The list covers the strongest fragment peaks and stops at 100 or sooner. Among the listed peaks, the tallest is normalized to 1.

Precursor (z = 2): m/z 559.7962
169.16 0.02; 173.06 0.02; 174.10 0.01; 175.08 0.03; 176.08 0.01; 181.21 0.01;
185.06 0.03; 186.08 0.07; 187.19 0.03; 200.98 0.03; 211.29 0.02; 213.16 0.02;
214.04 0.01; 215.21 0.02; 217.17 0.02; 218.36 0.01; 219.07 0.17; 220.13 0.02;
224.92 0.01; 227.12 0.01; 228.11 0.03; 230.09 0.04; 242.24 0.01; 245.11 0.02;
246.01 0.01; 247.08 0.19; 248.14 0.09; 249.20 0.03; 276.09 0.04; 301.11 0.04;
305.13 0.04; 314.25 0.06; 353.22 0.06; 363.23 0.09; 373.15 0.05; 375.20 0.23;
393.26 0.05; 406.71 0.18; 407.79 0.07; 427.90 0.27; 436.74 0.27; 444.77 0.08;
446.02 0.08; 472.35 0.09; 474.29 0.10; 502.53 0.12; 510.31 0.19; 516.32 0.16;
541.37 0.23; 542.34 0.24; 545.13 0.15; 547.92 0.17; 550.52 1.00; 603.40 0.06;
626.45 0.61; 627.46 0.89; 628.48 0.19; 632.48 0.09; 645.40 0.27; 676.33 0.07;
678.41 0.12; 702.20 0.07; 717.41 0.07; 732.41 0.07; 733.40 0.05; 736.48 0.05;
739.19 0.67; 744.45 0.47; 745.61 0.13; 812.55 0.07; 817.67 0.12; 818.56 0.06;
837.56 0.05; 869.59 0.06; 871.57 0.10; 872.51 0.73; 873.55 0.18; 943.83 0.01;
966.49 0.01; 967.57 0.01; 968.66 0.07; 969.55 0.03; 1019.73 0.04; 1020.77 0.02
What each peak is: 353.22 -> y3+, 516.32 -> y4+, 645.40 -> y5+, 744.45 -> y6+, 872.51 -> y7+, 436.74 -> y7++, 510.31 -> y8++, 247.08 -> b2+, 375.20 -> b3+, 474.29 -> b4+, 603.40 -> b5+, 837.56 -> b7+, 427.90 -> y7-H2O++, 219.07 -> a2+, 550.52 -> parent-H2O++, 745.61 -> y6+ isotope, 873.55 -> y7+ isotope
Peptide: VFQVEYAMK[+4.0251] (confidence 0.99)
PTMs: a SILAC label on K9; Bond coverage: 7 of 8; Protein match: Proteasome subunit alpha type-3 (PSMA3, P25788); Taxon: Homo sapiens; Stretches of unproven order: M8-K9

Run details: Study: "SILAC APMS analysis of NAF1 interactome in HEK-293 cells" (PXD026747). The sample under study is from Homo sapiens. The sample: strain: Flp-In T-REx 293; material: cells; time: 3 h induction. The protease used was trypsin. What were the spectra measured on? LTQ Orbitrap Elite. Fragments were measured at unit resolution, so match them within 0.5 m/z.